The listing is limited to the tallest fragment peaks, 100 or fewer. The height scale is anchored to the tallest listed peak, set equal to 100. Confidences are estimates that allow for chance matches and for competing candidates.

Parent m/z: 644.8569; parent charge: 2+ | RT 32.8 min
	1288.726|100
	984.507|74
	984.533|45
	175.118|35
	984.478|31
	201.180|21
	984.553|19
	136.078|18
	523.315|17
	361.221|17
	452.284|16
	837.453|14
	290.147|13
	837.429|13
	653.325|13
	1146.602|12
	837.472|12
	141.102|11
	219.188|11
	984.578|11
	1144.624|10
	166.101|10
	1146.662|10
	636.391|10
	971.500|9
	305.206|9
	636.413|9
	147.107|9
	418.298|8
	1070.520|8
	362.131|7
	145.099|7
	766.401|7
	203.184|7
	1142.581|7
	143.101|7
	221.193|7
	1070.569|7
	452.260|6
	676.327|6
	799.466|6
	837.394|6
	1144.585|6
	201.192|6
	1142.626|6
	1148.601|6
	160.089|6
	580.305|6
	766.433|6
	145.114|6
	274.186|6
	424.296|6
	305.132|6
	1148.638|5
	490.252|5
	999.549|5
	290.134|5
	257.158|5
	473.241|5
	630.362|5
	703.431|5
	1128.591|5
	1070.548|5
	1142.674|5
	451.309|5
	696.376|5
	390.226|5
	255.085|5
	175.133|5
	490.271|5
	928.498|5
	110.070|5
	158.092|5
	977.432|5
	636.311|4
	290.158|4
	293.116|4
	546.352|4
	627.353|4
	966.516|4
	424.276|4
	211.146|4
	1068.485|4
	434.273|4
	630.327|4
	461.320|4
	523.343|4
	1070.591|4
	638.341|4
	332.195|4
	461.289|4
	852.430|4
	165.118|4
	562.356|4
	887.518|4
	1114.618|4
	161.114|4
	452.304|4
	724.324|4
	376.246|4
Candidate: [iTRAQ8plex]-FAIYESVR, 0.90
PTMs: an iTRAQ 8-plex tag on the N-terminus | Formula: C53[13C]7H93N14[15N]O16 | Theoretical neutral mass: 1287.7130 Da | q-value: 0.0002 | Taxon: Felis catus | Measured neutral mass: 1287.699 Da | Order not shown by the fragments: none
Identified fragments:
prec 1288.73
y1 175.12
Imm-Y 136.08
b2 523.32
y3 361.22
b1 452.28
y7 837.45
y5 653.33
b3 636.41
y6 766.40
b4 799.47
y2 274.19
y2-NH3 257.16
y4-NH3 473.24
y4 490.27
b5 928.50
y1-NH3 158.09
y5-NH3 636.31
b7 1114.62

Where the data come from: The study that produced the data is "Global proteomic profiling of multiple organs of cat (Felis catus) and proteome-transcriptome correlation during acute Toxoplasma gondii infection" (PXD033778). Species sampled: Felis catus. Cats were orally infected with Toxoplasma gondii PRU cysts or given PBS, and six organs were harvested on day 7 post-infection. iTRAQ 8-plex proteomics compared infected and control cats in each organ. The sample: time: 7 days post-infection. The proteins had been digested by trypsin. Instrument = TripleTOF 5600.